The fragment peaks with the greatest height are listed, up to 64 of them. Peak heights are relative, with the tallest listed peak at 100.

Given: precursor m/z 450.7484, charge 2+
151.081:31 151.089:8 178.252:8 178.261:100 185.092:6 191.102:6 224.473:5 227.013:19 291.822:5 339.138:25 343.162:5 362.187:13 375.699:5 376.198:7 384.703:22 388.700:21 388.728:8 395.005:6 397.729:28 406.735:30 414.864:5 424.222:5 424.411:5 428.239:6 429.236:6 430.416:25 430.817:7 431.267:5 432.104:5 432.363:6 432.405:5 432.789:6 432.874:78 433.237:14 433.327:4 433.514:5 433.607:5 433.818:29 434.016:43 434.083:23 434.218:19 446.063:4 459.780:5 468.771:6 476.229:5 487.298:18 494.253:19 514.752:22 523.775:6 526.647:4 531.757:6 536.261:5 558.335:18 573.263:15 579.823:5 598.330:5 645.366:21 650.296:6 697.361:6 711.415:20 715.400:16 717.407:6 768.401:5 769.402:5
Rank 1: SPASAARQL
Posterior probability: 0.85
Could also be: none in contention
Theoretical neutral mass: 899.4825 Da
Precursor mass error: -0.3 ppm
Protein match: Follistatin-related protein 4 (FSTL4, Q6MZW2)
Stretches of unproven order: S1-P2, A6-Q8
Ions assigned:
b2+ 185.09
b4+ 343.16
b8-H2O++ 376.20
y4+ 487.30
y5+ 558.34
y6+ 645.37
b8+ 769.40

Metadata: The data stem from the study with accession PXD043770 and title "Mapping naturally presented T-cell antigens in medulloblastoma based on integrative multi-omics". This one is from Homo sapiens. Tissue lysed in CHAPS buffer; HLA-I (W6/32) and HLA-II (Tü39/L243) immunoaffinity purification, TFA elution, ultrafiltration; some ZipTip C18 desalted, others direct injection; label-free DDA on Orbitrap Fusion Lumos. Recorded for this sample: material: brain tumor tissue; clinical group: medulloblastoma; extract: HLA class I immunoprecipitation (W6/32). There was no protease digestion in this experiment. Mass spectrometer: Orbitrap Fusion Lumos. Fragmentation method: CID.